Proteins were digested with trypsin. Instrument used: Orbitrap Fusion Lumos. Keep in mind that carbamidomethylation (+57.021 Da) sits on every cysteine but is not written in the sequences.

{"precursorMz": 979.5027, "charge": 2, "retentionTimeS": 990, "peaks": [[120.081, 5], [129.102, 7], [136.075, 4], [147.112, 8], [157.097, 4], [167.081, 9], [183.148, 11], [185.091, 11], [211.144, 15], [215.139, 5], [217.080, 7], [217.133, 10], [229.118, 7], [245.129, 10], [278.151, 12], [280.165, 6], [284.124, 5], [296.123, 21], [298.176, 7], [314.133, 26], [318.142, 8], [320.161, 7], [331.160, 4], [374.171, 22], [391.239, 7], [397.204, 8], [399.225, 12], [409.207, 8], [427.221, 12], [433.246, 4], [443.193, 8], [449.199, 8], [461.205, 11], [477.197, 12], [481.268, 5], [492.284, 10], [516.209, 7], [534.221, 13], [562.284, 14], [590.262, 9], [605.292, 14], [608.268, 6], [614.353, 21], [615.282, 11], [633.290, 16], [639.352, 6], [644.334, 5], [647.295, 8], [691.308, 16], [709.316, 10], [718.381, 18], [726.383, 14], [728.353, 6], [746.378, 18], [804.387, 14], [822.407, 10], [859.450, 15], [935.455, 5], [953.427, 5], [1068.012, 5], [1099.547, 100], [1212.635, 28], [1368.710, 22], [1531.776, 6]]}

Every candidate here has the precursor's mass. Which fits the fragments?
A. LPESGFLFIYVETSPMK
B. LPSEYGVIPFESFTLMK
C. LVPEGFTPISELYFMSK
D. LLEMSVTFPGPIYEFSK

Best fit: B
Count of matched b and y ions: 5 for A, 16 for B, 1 for C and 1 for D.

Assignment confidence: near certain, 99%
Peak annotations:
mz,ion
120.081,imm F
129.102,y1-H2O
136.075,imm Y
147.112,y1
157.097,int. GV
167.081,int. PS-H2O
183.148,a2
185.091,int. PS
211.144,b2
215.139,int. TL
217.080,int. SE
217.133,int. PF-CO
245.129,int. PF
278.151,y2
280.165,b3-H2O
296.123,int. PSE-H2O
298.176,b3
314.133,int. PSE
320.161,int. YGV
374.171,int. PFE
391.239,y3
399.225,a4
409.207,b4-H2O
427.221,b4
433.246,int. YGVI
449.199,int. EYGV
461.205,int. PFES
477.197,int. PSEY
492.284,y4
534.221,int. PSEYG
608.268,int. PFESF
633.290,int. PSEYGV
639.352,y5
647.295,b6
709.316,int. PFESFT
726.383,y6
728.353,b7-H2O
746.378,b7
822.407,y14-NH3++
859.450,b8
1099.547,y9
1212.635,y10
1368.710,y12
1531.776,y13